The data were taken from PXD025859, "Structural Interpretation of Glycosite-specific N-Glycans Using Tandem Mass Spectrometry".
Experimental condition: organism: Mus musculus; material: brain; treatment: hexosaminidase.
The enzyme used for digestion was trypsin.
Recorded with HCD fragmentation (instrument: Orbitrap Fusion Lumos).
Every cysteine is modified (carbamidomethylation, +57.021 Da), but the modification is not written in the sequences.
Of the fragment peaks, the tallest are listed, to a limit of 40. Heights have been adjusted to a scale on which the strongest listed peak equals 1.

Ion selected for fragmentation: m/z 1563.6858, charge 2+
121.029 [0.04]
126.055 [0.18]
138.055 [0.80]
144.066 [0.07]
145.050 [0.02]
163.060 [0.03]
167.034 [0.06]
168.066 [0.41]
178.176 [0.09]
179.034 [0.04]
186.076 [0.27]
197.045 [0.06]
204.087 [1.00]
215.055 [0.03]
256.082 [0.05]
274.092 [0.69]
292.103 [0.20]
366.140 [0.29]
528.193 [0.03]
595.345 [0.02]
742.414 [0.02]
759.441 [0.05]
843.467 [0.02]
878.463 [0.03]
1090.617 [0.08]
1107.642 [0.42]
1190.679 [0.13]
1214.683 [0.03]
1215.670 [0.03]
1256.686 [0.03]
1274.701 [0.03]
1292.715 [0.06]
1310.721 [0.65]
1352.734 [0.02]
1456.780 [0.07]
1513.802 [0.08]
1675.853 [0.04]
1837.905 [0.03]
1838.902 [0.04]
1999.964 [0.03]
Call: unknown
Precursor neutral mass: 3125.357 Da